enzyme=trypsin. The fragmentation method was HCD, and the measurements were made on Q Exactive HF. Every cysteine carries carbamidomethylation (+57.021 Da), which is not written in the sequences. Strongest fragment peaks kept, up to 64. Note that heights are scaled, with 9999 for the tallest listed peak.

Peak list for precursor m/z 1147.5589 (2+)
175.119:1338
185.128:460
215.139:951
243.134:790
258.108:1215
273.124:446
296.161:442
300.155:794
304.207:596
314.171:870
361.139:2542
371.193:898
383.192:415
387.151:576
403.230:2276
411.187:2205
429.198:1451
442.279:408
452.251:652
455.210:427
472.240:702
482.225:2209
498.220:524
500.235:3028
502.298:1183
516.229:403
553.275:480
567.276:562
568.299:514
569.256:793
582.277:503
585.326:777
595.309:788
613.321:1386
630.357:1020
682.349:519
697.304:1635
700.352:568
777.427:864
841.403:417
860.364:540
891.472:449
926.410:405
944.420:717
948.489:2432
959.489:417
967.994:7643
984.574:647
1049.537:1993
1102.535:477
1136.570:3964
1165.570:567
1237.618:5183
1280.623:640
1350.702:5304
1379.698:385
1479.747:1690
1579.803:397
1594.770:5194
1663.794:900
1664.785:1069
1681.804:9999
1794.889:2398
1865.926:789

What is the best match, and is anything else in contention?
- ELADALSN[+0.9840]ELTSTGNFQVVER	99%

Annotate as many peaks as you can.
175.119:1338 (y1)
185.128:460 (internal LA)
215.139:951 (a2)
243.134:790 (b2)
258.108:1215 (internal ADA)
273.124:446 (unknown)
296.161:442 (b3-H2O)
300.155:794 (internal LAD)
304.207:596 (unknown)
314.171:870 (b3)
361.139:2542 (unknown)
371.193:898 (internal LADA)
383.192:415 (unknown)
387.151:576 (unknown)
403.230:2276 (y3)
411.187:2205 (b4-H2O)
429.198:1451 (b4)
442.279:408 (unknown)
452.251:652 (unknown)
455.210:427 (unknown)
472.240:702 (a5)
482.225:2209 (b5-H2O)
498.220:524 (unknown)
500.235:3028 (b5)
502.298:1183 (y4)
516.229:403 (unknown)
553.275:480 (unknown)
567.276:562 (unknown)
568.299:514 (unknown)
569.256:793 (unknown)
582.277:503 (unknown)
585.326:777 (a6)
595.309:788 (b6-H2O)
613.321:1386 (b6)
630.357:1020 (y5)
682.349:519 (unknown)
697.304:1635 (unknown)
700.352:568 (b7)
777.427:864 (y6)
841.403:417 (y15 2+)
860.364:540 (unknown)
891.472:449 (y7)
926.410:405 (b9-H2O)
944.420:717 (b9)
948.489:2432 (y8)
959.489:417 (unknown)
967.994:7643 (unknown)
984.574:647 (unknown)
1049.537:1993 (y9)
1102.535:477 (unknown)
1136.570:3964 (y10)
1165.570:567 (unknown)
1237.618:5183 (y11)
1280.623:640 (unknown)
1350.702:5304 (y12)
1379.698:385 (unknown)
1479.747:1690 (y13)
1579.803:397 (unknown)
1594.770:5194 (y14)
1663.794:900 (y15-H2O)
1664.785:1069 (y15-H2O 13C)
1681.804:9999 (y15)
1794.889:2398 (y16)
1865.926:789 (y17)

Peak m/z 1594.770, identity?
The m/z 1594.770 peak is y14, meaning the last 14 residues (NELTSTGNFQVVER), charge 1+.

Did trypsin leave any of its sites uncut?
No.

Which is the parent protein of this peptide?
Sll1835 protein (sll1835, P73111), residues 65 to 85.

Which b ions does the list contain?
b2, b3, b4, b5, b6, b7 and b9.